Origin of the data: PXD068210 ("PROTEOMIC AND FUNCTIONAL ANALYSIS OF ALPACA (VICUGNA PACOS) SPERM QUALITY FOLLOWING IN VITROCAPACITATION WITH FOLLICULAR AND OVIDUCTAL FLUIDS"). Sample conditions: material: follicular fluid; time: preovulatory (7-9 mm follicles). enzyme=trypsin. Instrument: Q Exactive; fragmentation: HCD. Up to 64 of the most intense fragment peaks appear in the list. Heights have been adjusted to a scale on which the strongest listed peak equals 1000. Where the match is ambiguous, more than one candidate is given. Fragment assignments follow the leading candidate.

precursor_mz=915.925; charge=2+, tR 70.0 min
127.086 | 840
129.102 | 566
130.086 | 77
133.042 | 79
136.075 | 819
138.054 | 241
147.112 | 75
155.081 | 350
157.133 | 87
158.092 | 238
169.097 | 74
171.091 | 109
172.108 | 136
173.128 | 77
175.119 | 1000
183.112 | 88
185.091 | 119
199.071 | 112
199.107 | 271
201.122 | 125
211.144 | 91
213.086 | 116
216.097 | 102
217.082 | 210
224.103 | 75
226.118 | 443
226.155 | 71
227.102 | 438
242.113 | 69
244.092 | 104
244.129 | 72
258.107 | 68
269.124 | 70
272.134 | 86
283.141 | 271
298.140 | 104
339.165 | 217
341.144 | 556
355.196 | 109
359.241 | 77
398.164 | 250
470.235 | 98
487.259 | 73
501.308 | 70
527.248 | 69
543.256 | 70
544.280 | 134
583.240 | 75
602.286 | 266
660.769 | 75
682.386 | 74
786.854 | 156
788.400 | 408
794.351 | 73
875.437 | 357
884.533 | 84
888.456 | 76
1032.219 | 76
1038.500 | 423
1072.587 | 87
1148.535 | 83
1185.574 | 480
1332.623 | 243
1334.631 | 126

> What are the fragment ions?
a2 = 127.09, immonium Y = 136.08, b2 = 155.08, y1-NH3 = 158.09, y1 = 175.12, SP internal = 185.09, DT-H2O internal = 199.07, SQ internal = 216.10, DT internal = 217.08, GPS-H2O internal = 224.10, PQ internal = 226.12, GPS internal = 242.11, QD internal = 244.09, b3 = 283.14, PQD internal = 341.14, b4 = 398.16, y4-NH3 = 470.24, y4 = 487.26, y5-NH3 = 527.25, y5 = 544.28, y7 = 788.40, y8 = 875.44, y9 = 1038.50, y10 = 1185.57, y11 = 1332.62

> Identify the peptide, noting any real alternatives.
GPQDTFFYSPFGPSQR
ID confidence: near certain